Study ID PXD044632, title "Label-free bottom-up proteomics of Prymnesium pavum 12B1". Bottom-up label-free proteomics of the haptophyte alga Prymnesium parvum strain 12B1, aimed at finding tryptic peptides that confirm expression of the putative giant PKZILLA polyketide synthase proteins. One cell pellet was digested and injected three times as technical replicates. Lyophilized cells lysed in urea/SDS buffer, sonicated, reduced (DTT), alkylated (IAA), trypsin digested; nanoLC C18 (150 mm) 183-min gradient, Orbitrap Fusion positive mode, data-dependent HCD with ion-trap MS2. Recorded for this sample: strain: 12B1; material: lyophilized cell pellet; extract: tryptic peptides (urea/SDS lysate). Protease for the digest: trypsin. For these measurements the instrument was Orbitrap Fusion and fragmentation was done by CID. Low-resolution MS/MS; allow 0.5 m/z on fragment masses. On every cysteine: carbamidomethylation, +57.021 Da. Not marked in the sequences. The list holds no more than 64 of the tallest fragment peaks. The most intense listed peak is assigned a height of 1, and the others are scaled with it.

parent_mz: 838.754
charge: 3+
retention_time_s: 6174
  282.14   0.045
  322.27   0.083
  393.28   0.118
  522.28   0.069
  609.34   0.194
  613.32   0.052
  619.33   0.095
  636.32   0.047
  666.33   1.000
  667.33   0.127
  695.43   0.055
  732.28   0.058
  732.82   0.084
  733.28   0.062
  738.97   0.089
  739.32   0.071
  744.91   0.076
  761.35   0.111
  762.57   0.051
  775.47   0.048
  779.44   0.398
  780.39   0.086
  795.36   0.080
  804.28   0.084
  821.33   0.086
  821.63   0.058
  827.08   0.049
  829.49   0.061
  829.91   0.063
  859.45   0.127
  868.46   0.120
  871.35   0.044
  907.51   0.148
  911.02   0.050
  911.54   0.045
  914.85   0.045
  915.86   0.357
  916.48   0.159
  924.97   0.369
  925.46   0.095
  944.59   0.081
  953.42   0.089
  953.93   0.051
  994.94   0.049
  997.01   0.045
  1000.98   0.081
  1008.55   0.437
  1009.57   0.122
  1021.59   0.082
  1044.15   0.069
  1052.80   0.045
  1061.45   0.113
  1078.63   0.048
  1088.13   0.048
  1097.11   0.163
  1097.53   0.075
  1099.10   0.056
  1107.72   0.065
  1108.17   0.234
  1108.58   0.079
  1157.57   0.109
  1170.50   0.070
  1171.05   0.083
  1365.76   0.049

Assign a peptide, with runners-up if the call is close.
LSVPEPAHFVDGASVTQLGSEAFR
Confidence: confident, 99%

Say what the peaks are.
b(3)-18 282.14, y(2) 322.27, y(3) 393.28, y(4) 522.28, y(5) 609.34, y(6) 666.33, y(6) iso1 667.33, b(14)-18^2 695.43, b(15)-18^2 744.91, y(7)-18 761.35, y(7) 779.44, y(7) iso1 780.39, b(16)^2 804.28, b(17)-18^2 859.45, b(17)^2 868.46, y(8) 907.51, y(17)^2 911.02, b(18)-18^2 915.86, b(18)^2 924.97, b(19)-18^2 944.59, b(19)^2 953.42, y(19)^2 994.94, b(20)^2 997.01, y(9) 1008.55, y(9) iso1 1009.57, b(21)^2 1061.45, b(22)-18^2 1088.13, b(22)^2 1097.11, y(21)-18^2 1099.10, y(10) 1107.72, y(21)^2 1108.17, y(22)^2 1157.57, b(23)^2 1171.05

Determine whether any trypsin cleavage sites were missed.
None present.